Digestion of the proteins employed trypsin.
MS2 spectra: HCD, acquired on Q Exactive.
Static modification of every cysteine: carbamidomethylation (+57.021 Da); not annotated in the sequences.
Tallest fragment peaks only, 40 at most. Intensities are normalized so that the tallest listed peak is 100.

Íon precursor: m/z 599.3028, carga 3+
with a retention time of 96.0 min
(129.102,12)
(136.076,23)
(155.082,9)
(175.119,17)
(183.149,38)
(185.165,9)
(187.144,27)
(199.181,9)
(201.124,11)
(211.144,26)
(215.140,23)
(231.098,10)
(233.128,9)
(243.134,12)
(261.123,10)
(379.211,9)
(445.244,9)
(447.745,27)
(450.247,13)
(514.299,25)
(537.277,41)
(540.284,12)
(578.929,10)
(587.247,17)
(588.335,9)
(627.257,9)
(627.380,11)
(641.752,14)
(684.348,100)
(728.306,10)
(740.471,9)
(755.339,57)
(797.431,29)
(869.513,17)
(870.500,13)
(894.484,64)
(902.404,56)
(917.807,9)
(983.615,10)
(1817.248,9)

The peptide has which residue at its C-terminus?
R (arginine).

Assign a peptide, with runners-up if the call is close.
1) KPDDMPAFPLFSAFGR: secure

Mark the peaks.
  175.12 y(1)
  183.15 int PL-CO
  211.14 int PL
  379.21 y(3)
  445.24 int PLFS
  447.75 y(8)²⁺
  450.25 y(4)
  537.28 y(5)
  587.25 b(5)
  684.35 y(6)
  755.34 b(7)
  797.43 y(7)
  894.48 y(8)
  902.40 b(8)
Likely also present: TLLELIPELR (2+), giving b(2) 215.14, y(4) 514.30, y(5) 627.38, y(6) 740.47, y(7) 869.51